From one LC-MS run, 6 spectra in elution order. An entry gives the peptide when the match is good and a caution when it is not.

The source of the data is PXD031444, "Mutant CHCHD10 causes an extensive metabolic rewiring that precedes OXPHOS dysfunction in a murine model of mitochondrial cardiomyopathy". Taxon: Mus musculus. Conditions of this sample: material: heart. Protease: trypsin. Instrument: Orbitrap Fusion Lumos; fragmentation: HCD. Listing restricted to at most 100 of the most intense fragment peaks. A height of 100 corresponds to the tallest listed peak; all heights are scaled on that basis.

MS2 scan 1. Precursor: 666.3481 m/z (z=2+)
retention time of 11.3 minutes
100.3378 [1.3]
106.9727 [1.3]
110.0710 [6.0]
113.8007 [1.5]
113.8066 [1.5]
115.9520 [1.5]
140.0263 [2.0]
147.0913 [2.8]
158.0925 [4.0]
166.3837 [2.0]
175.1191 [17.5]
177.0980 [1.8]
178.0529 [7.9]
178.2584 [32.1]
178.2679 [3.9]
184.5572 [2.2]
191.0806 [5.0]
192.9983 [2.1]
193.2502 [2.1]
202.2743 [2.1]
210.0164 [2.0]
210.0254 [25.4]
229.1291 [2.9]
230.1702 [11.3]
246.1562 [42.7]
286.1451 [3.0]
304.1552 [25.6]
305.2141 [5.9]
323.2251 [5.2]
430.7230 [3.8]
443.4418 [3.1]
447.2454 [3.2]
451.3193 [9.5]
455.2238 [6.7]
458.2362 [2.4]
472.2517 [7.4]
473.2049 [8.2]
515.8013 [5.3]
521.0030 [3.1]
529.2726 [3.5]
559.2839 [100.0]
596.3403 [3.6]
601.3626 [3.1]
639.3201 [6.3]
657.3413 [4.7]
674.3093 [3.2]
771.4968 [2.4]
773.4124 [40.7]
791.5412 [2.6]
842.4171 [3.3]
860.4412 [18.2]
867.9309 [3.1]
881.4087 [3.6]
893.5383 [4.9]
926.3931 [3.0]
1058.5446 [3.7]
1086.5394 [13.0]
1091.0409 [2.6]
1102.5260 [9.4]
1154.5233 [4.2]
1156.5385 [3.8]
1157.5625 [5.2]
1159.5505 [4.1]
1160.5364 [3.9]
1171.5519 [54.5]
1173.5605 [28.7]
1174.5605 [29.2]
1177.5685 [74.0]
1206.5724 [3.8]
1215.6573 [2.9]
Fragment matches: none made
Interpretation: unknown

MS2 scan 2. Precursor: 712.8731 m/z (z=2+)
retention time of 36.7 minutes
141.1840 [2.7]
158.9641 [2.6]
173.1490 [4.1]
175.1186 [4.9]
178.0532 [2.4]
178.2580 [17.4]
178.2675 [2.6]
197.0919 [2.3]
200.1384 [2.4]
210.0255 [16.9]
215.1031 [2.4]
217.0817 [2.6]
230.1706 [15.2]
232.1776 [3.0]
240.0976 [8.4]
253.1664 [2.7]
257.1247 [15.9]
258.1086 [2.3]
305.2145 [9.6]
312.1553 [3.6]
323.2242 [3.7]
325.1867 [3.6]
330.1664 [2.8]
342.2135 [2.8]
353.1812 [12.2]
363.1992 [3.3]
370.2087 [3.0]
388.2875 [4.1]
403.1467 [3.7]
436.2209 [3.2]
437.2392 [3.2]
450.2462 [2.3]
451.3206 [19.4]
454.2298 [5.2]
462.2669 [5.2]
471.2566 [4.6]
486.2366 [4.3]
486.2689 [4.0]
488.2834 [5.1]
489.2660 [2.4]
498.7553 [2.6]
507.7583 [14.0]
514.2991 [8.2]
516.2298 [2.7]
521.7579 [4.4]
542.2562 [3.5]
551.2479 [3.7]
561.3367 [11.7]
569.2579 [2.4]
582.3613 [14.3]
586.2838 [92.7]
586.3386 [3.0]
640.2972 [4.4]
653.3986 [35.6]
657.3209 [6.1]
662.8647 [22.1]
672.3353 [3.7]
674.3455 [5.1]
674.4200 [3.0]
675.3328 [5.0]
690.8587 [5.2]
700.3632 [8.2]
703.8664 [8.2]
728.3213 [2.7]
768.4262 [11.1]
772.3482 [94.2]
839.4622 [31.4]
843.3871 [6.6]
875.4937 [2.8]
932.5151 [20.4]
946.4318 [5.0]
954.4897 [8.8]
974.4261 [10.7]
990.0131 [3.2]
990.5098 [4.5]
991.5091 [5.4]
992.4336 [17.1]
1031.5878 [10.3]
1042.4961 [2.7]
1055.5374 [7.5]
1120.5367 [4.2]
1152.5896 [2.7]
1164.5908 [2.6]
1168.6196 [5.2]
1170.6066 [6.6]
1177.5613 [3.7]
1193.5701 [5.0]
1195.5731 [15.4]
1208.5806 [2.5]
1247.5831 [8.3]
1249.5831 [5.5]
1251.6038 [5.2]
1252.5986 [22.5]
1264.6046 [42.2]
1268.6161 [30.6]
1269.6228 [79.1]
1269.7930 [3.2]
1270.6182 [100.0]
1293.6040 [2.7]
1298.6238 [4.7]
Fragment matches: none made
Interpretation: unassigned

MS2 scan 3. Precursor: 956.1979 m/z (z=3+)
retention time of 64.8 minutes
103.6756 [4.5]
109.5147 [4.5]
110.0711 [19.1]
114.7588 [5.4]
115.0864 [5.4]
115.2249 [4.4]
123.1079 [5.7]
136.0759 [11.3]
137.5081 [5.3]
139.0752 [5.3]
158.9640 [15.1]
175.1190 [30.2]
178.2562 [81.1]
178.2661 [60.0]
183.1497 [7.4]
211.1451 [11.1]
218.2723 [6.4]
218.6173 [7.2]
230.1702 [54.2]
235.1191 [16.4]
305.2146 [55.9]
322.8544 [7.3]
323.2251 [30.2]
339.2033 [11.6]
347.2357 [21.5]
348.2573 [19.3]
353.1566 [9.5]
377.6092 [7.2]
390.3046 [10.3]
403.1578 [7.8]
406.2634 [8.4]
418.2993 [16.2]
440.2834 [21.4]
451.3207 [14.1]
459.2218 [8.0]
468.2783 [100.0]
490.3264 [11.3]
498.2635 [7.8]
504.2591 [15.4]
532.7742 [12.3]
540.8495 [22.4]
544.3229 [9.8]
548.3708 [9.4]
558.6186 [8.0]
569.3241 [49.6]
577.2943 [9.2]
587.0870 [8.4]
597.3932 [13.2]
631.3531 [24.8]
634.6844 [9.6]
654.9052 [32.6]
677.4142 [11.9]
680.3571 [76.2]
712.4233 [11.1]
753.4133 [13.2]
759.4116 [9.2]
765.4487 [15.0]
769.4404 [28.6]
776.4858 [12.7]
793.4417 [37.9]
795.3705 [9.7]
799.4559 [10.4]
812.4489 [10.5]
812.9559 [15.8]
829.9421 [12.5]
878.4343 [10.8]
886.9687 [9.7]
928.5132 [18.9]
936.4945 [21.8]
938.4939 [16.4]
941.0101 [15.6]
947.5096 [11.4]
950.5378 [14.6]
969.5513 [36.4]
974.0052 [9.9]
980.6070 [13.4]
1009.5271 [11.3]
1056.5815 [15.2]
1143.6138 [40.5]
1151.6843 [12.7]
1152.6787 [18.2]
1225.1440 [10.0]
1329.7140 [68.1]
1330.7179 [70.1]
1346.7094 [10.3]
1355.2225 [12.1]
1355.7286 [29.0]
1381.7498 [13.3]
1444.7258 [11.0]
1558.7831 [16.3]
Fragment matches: y1 +R (175.1190); y4 +LQQ (544.3229); y5 +S (631.3531); y6 +Q (759.4116); y8 +PL (969.5513); y9 +S (1056.5815); y10 +S (1143.6138); y12 +SV (1329.7140); y14 +NN[Deamidated] (1558.7831); y19 2+ (1225.1440); b1 +[TMTpro]-L (418.2993); b3 2+ +K[TMTpro]E (490.3264); b4 2+ +T (540.8495); b5 2+ +I (597.3932); b6 2+ +D (654.9052); b8 2+ +NN[Deamidated] (769.4404); b9 2+ +S (812.9559); b12-NH3 2+ (941.0101); a1 (390.3046); internal-PLQ (339.2033); internal-K[TMTpro]ETI (776.4858); tag ion (305.2146); y12 M+1 (1330.7179)
Interpretation: [TMTpro]-LK[TMTpro]ETIDNN[Deamidated]SVSSPLQSLQQR 0.65; alternatively [TMTpro]-LK[TMTpro]ETIDN[Deamidated]NSVSSPLQSLQQR 0.30
Too few site-determining ions to place the modification firmly.
Organism: Mus musculus

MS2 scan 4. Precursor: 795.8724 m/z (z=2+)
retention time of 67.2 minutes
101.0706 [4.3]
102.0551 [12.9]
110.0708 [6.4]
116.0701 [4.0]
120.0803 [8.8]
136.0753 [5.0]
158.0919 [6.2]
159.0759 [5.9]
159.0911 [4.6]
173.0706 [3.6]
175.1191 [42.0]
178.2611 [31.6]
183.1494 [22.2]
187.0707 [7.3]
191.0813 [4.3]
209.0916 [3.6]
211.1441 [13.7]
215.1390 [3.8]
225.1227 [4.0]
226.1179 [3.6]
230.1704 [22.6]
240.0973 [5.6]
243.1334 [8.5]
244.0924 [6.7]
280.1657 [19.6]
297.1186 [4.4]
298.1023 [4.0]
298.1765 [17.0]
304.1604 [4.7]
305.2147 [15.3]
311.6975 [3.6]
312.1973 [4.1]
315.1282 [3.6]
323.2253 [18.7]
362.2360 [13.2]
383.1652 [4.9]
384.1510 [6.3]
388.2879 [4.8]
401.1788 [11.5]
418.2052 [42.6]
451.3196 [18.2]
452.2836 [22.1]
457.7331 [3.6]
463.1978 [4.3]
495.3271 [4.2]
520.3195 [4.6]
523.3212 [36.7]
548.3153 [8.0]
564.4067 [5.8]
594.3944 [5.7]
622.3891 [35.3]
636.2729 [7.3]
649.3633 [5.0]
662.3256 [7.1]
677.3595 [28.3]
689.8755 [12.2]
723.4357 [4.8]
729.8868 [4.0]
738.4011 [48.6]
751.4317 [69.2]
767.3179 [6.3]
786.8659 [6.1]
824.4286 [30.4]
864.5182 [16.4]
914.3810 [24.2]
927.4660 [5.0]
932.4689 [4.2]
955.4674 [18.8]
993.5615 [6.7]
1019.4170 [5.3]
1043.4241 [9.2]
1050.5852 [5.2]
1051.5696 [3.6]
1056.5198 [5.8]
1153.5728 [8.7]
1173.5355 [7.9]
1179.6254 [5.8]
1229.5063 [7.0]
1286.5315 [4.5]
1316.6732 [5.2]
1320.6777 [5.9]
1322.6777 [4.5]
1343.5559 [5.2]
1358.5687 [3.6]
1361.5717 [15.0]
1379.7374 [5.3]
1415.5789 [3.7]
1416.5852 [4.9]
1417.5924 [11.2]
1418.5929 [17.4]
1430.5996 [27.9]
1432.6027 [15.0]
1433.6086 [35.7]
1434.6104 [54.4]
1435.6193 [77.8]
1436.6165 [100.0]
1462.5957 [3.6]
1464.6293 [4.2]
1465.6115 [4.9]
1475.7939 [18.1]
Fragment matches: y1 +R (175.1191); y2 +E (304.1604); y3 +N (418.2052); y4 +W[Dioxidation] (636.2729); y5 +M (767.3179); y6 +F (914.3810); y7 +E (1043.4241); y8 +W (1229.5063); b1 +[TMTpro]-G (362.2360); b2 +W (548.3153); b3 +E (677.3595); b4 +F (824.4286); b5 +M (955.4674); b6 +W[Dioxidation] (1173.5355); y1-NH3 (158.0919); y3-NH3 (401.1788); a2 (520.3195); a3 (649.3633); a5 (927.4660); precursor-H2O 2+ (786.8659); internal-WEF (463.1978); E immonium (102.0551); F immonium (120.0803); W immonium (159.0911); tag ion (305.2147)
Interpretation: [TMTpro]-GWEFMW[Dioxidation]NER 0.90
Mods: a TMTpro tag on the N-terminus and dioxidation on W6
Residues whose order the peaks leave open: none

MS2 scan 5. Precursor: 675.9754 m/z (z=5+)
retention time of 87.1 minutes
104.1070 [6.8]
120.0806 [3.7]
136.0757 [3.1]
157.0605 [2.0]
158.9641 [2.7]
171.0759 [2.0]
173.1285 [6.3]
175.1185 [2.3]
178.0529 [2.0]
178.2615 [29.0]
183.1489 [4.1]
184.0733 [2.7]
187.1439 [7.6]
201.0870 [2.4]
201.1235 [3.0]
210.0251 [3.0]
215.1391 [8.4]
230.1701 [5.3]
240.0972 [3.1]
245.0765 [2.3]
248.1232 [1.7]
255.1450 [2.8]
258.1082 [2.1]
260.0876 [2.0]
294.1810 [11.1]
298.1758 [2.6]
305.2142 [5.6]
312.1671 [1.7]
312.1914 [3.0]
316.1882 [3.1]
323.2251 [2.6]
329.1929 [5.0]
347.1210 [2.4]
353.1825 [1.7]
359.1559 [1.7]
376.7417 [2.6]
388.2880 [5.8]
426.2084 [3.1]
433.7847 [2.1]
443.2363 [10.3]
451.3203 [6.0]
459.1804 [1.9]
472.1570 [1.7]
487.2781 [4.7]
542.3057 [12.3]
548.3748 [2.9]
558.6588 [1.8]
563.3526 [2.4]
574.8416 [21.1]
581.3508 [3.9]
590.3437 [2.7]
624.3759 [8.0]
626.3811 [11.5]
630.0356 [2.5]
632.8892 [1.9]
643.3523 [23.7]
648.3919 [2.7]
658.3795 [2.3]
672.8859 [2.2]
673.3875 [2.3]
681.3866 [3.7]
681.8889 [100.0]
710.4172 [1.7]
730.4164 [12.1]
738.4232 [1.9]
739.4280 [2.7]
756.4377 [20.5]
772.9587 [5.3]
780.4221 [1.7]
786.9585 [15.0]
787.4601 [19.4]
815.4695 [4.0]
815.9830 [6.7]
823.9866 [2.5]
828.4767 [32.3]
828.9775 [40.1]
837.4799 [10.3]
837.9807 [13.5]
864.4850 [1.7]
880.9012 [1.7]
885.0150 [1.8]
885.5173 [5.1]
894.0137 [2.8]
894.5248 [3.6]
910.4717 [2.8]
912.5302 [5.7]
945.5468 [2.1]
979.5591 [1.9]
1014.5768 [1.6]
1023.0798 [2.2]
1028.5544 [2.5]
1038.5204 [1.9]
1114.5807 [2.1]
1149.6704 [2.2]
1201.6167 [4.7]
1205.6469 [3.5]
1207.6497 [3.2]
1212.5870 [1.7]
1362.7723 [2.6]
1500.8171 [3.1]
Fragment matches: y1 +R (175.1185); y3 +GP (329.1929); y4 +N (443.2363); y5 +V (542.3057); y6 +T (643.3523); y7 +L (756.4377); y9 +GV (912.5302); y11 +SD (1114.5807); y12 +S (1201.6167); b3 2+ +[TMTpro]-KYR (376.7417); b7 2+ (574.8416); b8 2+ +V (624.3759); b9 +D (1362.7723); b9 2+ (681.8889); b10 2+ +P (730.4164); b10 3+ (487.2781); b11 2+ +L (786.9585); b12 2+ +T (837.4799); b12 3+ (558.6588); b14 3+ +IT (630.0356); y2-NH3 (255.1450); y3-NH3 (312.1671); y4-NH3 (426.2084); y7-H2O (738.4232); y9-H2O (894.5248); b9-H2O 2+ (672.8859); b12-H2O 2+ (828.4767); b13-H2O 2+ (885.0150); b13-NH3 2+ (885.5173); b15-NH3 2+ (979.5591); internal-SL-CO (173.1285); internal-LT-CO (187.1439); internal-SL (201.1235); internal-LT (215.1391); internal-SDG (260.0876); internal-PLT-H2O (294.1810); internal-TIT-H2O (298.1758); internal-PLT (312.1914); internal-TIT (316.1882); internal-SSDG (347.1210); internal-SDGV (359.1559); Y immonium (136.0757); tag ion (305.2142); b9-H2O 2+ M+1 (673.3875); b11 2+ M+1 (787.4601); b12-H2O 2+ M+1 (828.9775); b12 2+ M+1 (837.9807)
Interpretation: [TMTpro]-KYRIPADVDPLTITSSLSSDGVLTVNGPR 0.98
Mods: a TMTpro tag on the N-terminus
Organism: Mus musculus
Residues whose order the peaks leave open: K1-R3, I4-D7, I13-T14, S15-L17, S19-D20, G21-V22, G27-P28

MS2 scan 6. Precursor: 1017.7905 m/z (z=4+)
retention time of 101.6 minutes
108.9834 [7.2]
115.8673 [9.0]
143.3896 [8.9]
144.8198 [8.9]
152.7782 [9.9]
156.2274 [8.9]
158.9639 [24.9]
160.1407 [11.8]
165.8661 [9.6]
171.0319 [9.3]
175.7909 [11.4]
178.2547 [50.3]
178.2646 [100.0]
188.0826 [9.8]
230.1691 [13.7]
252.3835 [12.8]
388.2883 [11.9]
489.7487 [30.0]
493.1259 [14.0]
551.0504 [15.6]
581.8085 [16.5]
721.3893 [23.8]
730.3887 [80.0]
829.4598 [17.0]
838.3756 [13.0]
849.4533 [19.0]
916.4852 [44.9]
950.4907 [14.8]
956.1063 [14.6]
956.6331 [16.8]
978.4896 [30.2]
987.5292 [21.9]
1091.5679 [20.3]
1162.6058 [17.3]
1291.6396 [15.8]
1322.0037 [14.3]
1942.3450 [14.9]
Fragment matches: y7 (730.3887); y8 +V (829.4598); y9 +S (916.4852); y10 +A (987.5292); b4 (721.3893); b5 +Q (849.4533); b6 +E (978.4896); b7 +L (1091.5679); b8 +A (1162.6058); b9 +E (1291.6396); a6 (950.4907)
Interpretation: [TMTpro]-DMGLQELAEQLQTTK[TMTpro]EESGAVAAAASVPAQSTAR picked at isotope +1 0.90
Mods: a TMTpro tag on the N-terminus and a TMTpro tag on K15
Organism: Mus musculus
Residues whose order the peaks leave open: D1-L4, Q10-A24, P28-R34